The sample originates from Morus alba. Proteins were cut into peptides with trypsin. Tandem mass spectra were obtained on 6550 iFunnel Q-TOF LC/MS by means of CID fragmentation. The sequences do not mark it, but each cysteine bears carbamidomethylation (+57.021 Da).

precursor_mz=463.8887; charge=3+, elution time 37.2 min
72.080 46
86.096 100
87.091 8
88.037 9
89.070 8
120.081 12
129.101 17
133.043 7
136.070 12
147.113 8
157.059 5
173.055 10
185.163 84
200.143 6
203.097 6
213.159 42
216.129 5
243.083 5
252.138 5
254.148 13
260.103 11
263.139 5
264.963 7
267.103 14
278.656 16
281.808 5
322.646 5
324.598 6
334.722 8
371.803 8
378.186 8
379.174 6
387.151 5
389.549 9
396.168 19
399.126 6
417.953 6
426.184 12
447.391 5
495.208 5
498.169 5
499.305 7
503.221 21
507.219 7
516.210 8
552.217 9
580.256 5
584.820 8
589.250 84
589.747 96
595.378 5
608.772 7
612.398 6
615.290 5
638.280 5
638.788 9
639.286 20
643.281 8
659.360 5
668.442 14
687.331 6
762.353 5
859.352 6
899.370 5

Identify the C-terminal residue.
Lysine (K).

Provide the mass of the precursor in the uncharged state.
Multiplying (m/z − 1.00728) by 3 gives a neutral mass of 1388.644 Da.

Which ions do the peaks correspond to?
ion	m/z
y1 +K	147.113
y3 +AC	378.186
y4 +E	507.219
y5++ +H	322.646
y8++ +VDF	503.221
y10++ +GD	589.250
y11++ +V	638.788
b2 +LV	213.159
y1-H2O	129.101
y9-NH3++	552.217
y10-H2O++	580.256
a2	185.163
int GD	173.055
int GDVD	387.151
imm V	72.080
imm L/I	86.096
imm F	120.081
imm C(cam)	133.043
y10++ isotope	589.747

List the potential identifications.
* LVGDVDFHEACK - 99%

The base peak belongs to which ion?
The m/z 86.096 peak is imm L/I, meaning the immonium ion of leucine or isoleucine.

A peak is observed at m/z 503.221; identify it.
What appears at m/z 503.221 is y8++, namely the last 8 residues (VDFHEACK), charge 2+.

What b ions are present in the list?
b2.